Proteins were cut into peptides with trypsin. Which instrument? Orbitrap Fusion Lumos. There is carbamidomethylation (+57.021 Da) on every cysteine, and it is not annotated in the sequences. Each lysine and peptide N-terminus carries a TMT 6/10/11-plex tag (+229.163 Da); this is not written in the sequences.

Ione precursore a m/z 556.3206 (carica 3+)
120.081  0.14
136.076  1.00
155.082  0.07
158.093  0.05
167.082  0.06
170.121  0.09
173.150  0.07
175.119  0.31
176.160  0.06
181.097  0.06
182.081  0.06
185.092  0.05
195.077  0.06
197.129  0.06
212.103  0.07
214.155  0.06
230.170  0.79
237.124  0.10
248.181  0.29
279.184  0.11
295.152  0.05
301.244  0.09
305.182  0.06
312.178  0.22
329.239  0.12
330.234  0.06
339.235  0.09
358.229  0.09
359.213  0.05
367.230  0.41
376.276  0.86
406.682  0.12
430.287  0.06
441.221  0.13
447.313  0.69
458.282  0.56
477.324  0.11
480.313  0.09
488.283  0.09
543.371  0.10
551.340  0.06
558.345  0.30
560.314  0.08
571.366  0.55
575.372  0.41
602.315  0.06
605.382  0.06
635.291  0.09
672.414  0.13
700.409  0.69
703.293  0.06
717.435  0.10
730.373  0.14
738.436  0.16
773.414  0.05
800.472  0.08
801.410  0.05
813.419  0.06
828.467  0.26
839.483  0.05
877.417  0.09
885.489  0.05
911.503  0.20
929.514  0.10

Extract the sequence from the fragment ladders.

The precursor sits at m/z 556.3206 with charge 3+, so the neutral mass is 1665.940 Da.

In the y series, reading runs from the C-terminus and begins at water plus a proton (19.018):
y1 376.276: +357.258 = K(+229.16)
y2 447.313: +71.037 = A
y3 575.372: +128.059 = Q
y4 738.436: +163.064 = Y
y5 839.483: +101.047 = T
Intact peptide (MH+) less the final y ion: 827.46 = an unread stretch

Beginning at a proton (1.007), read the b ions from the N-terminus:
b1 329.239: +328.232 = V with the terminal +229.16
b2 458.282: +129.043 = E
b3 571.366: +113.084 = L/I
b4 700.409: +129.043 = E
b5 828.467: +128.058 = Q
b6 929.514: +101.047 = T

matched_peptide = VELEQTYQAK; calculated_mass = 1665.934 Da. Note that the steps do not separate L from I.

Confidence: 99%
Interpreted peaks: 136.076 imm Y, 230.170 cleaved tag, 301.244 a1+, 329.239 b1+, 376.276 y1+, 430.287 a2+, 447.313 y2+, 458.282 b2+, 543.371 a3+, 558.345 y3-NH3+, 571.366 b3+, 575.372 y3+, 672.414 a4+, 700.409 b4+, 738.436 y4+, 800.472 a5+, 828.467 b5+, 839.483 y5+, 911.503 b6-H2O+, 929.514 b6+